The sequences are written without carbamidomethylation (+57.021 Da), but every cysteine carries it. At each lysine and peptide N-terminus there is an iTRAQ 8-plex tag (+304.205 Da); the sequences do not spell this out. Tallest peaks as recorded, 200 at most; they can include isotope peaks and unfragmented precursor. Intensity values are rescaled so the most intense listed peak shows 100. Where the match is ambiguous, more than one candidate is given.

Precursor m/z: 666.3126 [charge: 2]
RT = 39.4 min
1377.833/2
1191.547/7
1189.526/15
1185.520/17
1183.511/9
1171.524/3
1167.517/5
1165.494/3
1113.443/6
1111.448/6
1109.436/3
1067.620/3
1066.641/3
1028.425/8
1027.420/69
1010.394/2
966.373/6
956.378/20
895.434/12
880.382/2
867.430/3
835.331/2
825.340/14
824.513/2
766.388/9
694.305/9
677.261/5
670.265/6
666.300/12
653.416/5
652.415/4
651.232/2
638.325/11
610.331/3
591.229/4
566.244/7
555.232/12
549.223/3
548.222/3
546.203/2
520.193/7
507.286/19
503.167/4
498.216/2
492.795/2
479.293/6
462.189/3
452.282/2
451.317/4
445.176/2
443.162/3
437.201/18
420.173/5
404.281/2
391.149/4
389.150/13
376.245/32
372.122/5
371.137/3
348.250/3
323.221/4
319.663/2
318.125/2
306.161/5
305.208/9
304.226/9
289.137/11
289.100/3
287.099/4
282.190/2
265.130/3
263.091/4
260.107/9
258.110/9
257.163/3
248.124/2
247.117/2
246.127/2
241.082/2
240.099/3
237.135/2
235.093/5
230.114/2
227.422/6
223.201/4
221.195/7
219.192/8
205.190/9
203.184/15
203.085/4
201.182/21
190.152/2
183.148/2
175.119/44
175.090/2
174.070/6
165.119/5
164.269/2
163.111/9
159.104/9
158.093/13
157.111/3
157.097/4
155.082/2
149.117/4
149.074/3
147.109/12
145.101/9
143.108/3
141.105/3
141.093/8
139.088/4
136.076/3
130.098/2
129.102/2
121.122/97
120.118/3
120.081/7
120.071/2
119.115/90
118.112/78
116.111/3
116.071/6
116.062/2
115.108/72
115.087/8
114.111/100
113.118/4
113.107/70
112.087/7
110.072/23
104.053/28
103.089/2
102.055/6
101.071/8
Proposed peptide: AMMQEMMR
ID confidence: 0.99
Modified residues: only the fixed ones | Calculated monoisotopic mass: 1330.6173 Da | Error: -5.0 ppm | Bonds covered: 7 of 7 | Cleavage: one end was not made by the enzyme | Order taken from the database: none
Marked peaks: 175.119 [y1] | 306.161 [y2] | 437.201 [y3] | 566.244 [y4] | 694.305 [y5] | 825.340 [y6] | 956.378 [y7] | 376.245 [b1] | 507.286 [b2] | 638.325 [b3] | 766.388 [b4] | 895.434 [b5] | 158.093 [y1-NH3] | 289.137 [y2-NH3] | 420.173 [y3-NH3] | 548.222 [y4-H2O] | 677.261 [y5-NH3] | 348.250 [a1] | 479.293 [a2] | 610.331 [a3] | 371.137 [int(MQE-H2O)] | 389.150 [int(MQE)] | 391.149 [int(MMQ)] | 520.193 [int(MMQE)] | 101.071 [imm Q] | 102.055 [imm E] | 104.053 [imm M] | 112.087 [imm R-NH3] | 113.107 [reporter] | 113.118 [reporter] | 114.111 [reporter] | 115.108 [reporter] | 116.111 [reporter] | 118.112 [reporter] | 119.115 [reporter] | 120.118 [reporter] | 121.122 [reporter]

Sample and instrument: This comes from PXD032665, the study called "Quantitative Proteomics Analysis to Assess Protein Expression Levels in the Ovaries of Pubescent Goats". Origin (species): Capra hircus. Sample conditions: strain: Anhui white goat; material: ovary; itraq mix: prepubertal and pubertal ovaries. Protease: trypsin. Instrument: Q Exactive HF.